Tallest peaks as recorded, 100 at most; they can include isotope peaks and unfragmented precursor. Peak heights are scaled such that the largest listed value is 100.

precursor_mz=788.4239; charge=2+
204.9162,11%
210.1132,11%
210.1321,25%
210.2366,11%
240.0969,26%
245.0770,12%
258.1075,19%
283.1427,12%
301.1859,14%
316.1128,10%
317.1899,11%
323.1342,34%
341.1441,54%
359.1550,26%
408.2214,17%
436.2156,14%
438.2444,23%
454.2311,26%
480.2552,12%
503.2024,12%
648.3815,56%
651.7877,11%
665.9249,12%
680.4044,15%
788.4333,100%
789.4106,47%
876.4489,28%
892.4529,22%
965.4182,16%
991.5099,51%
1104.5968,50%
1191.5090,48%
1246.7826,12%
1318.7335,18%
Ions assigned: 301.1859 y3, 438.2444 y4, 648.3815 y6, 892.4529 y8, 991.5099 y9, 1104.5968 y10, 1318.7335 y12, 258.1075 b2, 359.1550 b3, 240.0969 b2-H2O, 341.1441 b3-H2O, 454.2311 b4-H2O, 245.0770 int(ED)
Call: EQTIIVEDPIHGPK
ID confidence: 0.99
Elemental formula: C70H114N18O23
Monoisotopic mass: 1574.8304 Da
Precursor error: +1.8 ppm
Cleavages seen: 8 of 13
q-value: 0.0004
Precursor neutral mass: 1574.833 Da

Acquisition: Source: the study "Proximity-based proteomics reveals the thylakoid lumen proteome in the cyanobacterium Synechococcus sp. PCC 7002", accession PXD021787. Species listed for the study: Synechococcus sp. and Picosynechococcus sp. PCC 7002. Recorded for this sample: strain: PCC 7002; material: cells; medium: A+ medium, 37 °C, continuous light; treatment: biotin-phenol 2.5 mM 30 min then H2O2 10 mM 1 min (APEX2 labelling); extract: streptavidin enrichment of biotinylated proteins, on-bead trypsin digest. Protein cleavage by trypsin. Note that the instrument was Q Exactive HF-X. The peak lists were processed by MaxQuant, which moves fragments of known charge to their 1+ m/z.